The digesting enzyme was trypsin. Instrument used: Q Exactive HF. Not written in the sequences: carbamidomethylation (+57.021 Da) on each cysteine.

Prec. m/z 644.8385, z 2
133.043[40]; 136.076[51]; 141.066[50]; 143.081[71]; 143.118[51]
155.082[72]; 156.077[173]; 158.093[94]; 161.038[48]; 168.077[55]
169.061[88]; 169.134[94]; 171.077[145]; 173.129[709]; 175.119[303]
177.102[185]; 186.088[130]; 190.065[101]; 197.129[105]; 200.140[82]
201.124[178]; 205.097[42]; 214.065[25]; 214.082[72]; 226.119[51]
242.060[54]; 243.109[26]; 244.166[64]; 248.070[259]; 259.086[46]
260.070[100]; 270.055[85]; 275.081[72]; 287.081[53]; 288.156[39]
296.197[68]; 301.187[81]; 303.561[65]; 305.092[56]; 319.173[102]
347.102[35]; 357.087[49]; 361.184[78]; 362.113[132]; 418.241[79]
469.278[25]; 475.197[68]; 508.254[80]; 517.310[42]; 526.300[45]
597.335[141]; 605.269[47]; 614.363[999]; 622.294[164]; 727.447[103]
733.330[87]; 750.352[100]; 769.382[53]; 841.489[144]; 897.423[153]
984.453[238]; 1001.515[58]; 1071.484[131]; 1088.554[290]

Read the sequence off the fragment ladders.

The precursor, m/z 644.8385 with charge state 2+, has neutral mass 1287.662 Da.

y series, C-terminal residue first, counted from water plus a proton (19.018):
y1 175.119: +156.101 = R
y3 319.173: +144.054 = a gap (could be G + S, in either order)
y4 418.241: +99.068 = V
y5 517.310: +99.069 = V
y6 614.363: +97.053 = P
y7 727.447: +113.084 = L/I
y8 841.489: +114.042 = N
y9 1001.515: +160.026 = C(+57.02)
y10 1088.554: +87.039 = S
Intact peptide (MH+) less the final y ion: 200.12 = a gap (could be L/I + S, or T + V, in either order)

The b series goes from the N-terminus, and its starting value is a proton (1.007):
b2 201.124: +200.117 = a gap (could be L/I + S, or T + V, in either order)
b3 288.156: +87.032 = S

Putting the steps together: [gap 200.117]SCNLPVV[gap 144.054]R. This is not a full sequence. L is written for L/I.

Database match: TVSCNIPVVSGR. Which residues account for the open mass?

The gap of 200.117 is TV, calculated 200.116.
The gap of 144.054 is SG, calculated 144.053.
Whole peptide: calculated 1287.661 Da, measured 1287.662.

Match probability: 0.99
Peaks accounted for: {"immonium C(cam)": 133.043, "y1-NH3+": 158.093, "internal PV-CO": 169.134, "a2+": 173.129, "y1+": 175.119, "internal PV": 197.129, "b2+": 201.124, "internal SC": 248.070, "internal CN": 275.081, "b3+": 288.156, "internal PVV": 296.197, "y3+": 319.173, "internal SCN": 362.113, "y4+": 418.241, "internal SCNI": 475.197, "y5+": 517.310, "y6-NH3+": 597.335, "y6+": 614.363, "y7+": 727.447, "y8+": 841.489, "y9+": 1001.515, "y10+": 1088.554}